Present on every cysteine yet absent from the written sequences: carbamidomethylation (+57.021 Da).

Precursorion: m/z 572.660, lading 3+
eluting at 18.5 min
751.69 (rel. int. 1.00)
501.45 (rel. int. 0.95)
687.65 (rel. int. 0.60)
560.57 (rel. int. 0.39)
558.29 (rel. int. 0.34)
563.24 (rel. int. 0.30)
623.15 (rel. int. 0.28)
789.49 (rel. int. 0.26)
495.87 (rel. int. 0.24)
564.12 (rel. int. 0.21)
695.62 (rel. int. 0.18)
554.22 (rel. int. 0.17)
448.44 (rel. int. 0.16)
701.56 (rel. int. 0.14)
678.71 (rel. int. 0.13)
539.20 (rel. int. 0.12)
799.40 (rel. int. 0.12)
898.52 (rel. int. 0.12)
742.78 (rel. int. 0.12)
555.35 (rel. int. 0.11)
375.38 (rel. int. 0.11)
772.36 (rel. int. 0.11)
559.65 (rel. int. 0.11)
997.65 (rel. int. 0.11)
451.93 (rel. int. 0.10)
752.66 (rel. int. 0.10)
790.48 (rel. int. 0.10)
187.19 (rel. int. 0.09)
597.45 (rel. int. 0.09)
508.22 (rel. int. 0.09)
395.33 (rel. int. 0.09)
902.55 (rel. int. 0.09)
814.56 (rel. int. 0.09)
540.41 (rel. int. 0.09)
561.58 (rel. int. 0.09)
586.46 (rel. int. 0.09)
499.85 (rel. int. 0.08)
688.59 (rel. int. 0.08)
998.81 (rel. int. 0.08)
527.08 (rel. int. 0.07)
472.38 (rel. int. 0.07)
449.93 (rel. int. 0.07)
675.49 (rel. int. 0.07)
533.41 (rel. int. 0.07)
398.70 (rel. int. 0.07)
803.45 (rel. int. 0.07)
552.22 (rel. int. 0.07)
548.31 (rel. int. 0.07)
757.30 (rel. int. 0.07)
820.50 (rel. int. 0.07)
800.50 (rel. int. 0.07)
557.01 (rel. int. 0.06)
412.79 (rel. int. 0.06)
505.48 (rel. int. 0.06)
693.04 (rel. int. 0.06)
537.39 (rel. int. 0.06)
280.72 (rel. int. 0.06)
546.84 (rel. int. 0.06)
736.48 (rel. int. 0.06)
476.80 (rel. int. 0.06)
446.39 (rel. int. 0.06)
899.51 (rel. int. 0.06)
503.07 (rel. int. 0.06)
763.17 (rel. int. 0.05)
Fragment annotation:
* 375.38 = y3+
* 560.57 = y5+
* 675.49 = y6+
* 789.49 = y7+
* 395.33 = y7++
* 902.55 = y8+
* 451.93 = y8++
* 623.15 = y11++
* 687.65 = y12++
* 751.69 = y13++
* 501.45 = y13+++
* 539.20 = y14+++
* 472.38 = b4+
* 701.56 = b6+
* 814.56 = b7+
* 678.71 = y12-H2O++
* 742.78 = y13-H2O++
* 187.19 = a2+
* 561.58 = y5+ isotope
* 790.48 = y7+ isotope
Best match: TLKETQILNDGKTVR
Estimated confidence: 0.99
Runners-up: none
Calculated monoisotopic mass: 1714.9577 Da; Explained intensity: 53%; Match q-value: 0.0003; From protein: Probable biofilm-surface layer protein B (bslB, P39632); Location: 86-100; Taxon: Bacillus subtilis; Neutral mass: 1714.958 Da; Order not shown by the fragments: T5-Q6, G11-K12, T13-R15

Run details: Sampled organism(s): Bacillus subtilis subsp. subtilis str. 168. The protease used was trypsin. Precursor fragmentation: CID. Fragments were measured at unit resolution, so match them within 0.5 m/z.